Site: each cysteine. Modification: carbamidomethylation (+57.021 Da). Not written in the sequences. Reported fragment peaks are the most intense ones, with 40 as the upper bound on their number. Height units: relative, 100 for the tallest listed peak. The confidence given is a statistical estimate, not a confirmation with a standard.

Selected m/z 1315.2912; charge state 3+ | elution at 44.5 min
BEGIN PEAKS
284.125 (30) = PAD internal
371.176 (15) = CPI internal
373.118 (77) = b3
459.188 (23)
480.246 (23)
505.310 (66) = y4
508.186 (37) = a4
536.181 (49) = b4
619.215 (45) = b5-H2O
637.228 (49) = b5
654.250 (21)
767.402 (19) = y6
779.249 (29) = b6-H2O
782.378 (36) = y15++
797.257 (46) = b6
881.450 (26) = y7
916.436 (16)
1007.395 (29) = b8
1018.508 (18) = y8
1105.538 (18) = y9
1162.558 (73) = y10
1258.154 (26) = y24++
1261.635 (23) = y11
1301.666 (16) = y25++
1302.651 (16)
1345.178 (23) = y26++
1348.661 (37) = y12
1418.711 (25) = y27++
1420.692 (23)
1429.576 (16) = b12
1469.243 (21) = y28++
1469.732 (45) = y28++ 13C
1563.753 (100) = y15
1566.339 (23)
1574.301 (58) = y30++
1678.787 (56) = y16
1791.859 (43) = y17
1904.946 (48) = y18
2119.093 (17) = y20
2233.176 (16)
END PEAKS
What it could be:
* CPDYTCPITFSSPADITILLDGSASVGSHNFDTTKR (near certain, 99%)
Bonds covered: 22 of 35; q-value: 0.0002

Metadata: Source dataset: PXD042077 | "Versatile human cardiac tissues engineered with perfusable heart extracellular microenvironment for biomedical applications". The biological material was derived from Sus scrofa domesticus. Sample conditions: material: decellularized heart extracellular matrix hydrogel. Enzymatic digestion was performed using trypsin. Acquisition: HCD on Q Exactive HF.